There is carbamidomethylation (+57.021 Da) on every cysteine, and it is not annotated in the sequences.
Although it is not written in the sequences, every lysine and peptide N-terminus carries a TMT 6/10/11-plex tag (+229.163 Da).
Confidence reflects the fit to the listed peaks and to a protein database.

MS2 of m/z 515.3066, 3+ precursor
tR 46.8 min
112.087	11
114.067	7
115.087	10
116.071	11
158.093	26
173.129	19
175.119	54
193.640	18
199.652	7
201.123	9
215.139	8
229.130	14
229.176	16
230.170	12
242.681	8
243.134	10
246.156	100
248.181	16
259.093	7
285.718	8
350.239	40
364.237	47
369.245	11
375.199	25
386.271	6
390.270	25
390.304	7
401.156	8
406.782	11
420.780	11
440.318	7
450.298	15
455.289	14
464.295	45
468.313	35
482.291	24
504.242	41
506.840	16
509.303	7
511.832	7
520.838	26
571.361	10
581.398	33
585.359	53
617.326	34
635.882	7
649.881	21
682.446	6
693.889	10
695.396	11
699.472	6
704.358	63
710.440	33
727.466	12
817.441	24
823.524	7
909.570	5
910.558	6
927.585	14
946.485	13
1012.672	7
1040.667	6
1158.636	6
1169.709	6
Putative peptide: RVLELSLEEAR
Certainty: very high, 99%
Alternative assignments: nothing close
Modified residues: only the fixed ones
Chemical formula: C64[13C]4H119N18[15N]O21
Error: +3.1 ppm
Cleavages seen: 9 of 10
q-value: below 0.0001
Neutral mass: 1542.898 Da
Peak assignments: 246.156 (y2), 704.358 (y6), 175.119 (y1), 585.359 (b8 2+), 364.237 (b4 2+), 464.295 (b6 2+), 504.242 (y4), 468.313 (b2-NH3), 617.326 (y5), 710.440 (b4-NH3), 581.398 (b3-NH3), 520.838 (b7 2+), 158.093 (y1-NH3), 375.199 (y3), 817.441 (y7), 649.881 (b9 2+), 173.129 (internal LS-CO), 193.640 (b1 2+), 927.585 (b6), 229.130 (y2-NH3), 455.289 (b6-H2O 2+), 946.485 (y8), 727.466 (b4), 230.170 (whole tag), 112.087 (Imm-R-NH3), 420.780 (b5 2+), 243.134 (internal LE), 201.123 (internal LS), 215.139 (internal LE-CO), 511.832 (b7-H2O 2+), 259.093 (internal EE), 823.524 (b5-NH3), 1012.672 (a7), 509.303 (p-H2O 3+), 1040.667 (b7), 910.558 (b6-NH3), 699.472 (a4), 1158.636 (y10), 386.271 (b1), 1169.709 (b8), 909.570 (b6-H2O)

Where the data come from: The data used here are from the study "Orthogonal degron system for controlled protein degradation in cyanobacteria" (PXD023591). Material from Synechococcus elongatus PCC 7942 = FACHB-805 was analysed. Sample conditions: strain: PCC 7942; method: TMT labelling, nanoLC-MS/MS Q Exactive HF-X, HCD DDA; mixed conditions: uninduced, 2 h induced, 4 h induced degron system (3 replicates each). The protease here was trypsin.